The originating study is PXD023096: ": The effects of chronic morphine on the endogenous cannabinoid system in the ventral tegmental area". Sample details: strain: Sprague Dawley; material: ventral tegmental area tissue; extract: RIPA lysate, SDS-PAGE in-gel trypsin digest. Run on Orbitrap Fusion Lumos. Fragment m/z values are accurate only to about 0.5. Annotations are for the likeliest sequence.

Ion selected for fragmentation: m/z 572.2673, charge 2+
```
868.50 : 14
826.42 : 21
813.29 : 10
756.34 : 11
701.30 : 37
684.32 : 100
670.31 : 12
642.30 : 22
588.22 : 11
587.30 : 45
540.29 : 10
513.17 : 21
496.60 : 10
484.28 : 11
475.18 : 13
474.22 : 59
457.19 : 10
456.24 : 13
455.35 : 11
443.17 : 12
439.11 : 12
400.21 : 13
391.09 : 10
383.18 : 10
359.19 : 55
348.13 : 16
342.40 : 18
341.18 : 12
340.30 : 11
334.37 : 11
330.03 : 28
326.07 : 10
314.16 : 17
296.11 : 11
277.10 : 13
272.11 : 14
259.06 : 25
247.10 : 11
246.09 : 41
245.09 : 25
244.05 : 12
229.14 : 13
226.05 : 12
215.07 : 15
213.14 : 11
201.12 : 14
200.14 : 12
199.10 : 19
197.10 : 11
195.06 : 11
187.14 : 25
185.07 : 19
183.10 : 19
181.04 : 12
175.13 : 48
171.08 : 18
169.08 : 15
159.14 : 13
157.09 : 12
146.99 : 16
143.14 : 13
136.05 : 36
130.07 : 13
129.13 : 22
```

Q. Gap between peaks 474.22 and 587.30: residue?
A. Gap: 113.08 | Match: leucine or isoleucine (L/I) | Residue mass: 113.08

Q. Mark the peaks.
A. 175.13 (y1), 246.09 (y2), 359.19 (y3), 474.22 (y4), 587.30 (y5), 701.30 (y6), 199.10 (b2), 314.16 (b3), 443.17 (b4), 670.31 (b6), 157.09 (y1-H2O), 229.14 (y2-NH3), 341.18 (y3-H2O), 456.24 (y4-H2O), 684.32 (y6-NH3), 181.04 (b2-H2O), 296.11 (b3-H2O), 171.08 (a2), 475.18 (y4 iso1), 588.22 (y5 iso1)

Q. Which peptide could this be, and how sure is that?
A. [-17.0265]-QSDENLDLAR
Confidence: high

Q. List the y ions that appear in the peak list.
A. y1, y2, y3, y4, y5 and y6.

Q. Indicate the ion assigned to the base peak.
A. The ion y6-NH3 gives the peak at m/z 684.32; it corresponds to the last 6 residues (NLDLAR), charge 1+ after loss of ammonia.

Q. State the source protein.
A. Lon protease homolog, mitochondrial (Lonp1, Q924S5), residues 463 to 472.